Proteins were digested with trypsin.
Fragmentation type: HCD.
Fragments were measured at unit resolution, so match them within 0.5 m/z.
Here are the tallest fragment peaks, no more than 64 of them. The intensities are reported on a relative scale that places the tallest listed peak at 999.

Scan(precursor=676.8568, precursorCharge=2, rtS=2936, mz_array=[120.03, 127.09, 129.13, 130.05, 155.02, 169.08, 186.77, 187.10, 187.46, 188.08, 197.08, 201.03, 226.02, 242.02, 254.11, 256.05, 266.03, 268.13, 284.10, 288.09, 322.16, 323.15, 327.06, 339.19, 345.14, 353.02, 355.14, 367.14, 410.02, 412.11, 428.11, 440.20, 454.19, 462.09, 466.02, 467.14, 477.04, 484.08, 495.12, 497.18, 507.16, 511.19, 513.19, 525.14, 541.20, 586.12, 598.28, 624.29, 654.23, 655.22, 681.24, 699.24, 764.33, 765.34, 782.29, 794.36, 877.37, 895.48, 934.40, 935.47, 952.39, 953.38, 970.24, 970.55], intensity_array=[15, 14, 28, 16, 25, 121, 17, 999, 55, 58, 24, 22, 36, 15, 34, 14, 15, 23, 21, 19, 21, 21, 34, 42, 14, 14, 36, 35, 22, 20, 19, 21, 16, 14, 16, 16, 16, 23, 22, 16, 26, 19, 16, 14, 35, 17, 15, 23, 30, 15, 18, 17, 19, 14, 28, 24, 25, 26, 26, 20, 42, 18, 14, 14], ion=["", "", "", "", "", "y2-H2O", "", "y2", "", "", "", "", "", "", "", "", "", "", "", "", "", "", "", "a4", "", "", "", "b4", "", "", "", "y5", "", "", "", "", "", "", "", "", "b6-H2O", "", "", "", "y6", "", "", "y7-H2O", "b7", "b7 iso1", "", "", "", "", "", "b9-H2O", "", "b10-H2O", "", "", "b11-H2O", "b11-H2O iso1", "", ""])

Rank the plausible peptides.
LGPVSAEGTTGPVPA
How sure: high, 99%
Lower-ranked matches: -

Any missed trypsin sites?
No, none.

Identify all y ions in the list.
y2, y5 and y6.

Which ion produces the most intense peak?
m/z 187.10 is identified as y2, representing the last 2 residues (PA), charge 1+.

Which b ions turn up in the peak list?
b4 and b7.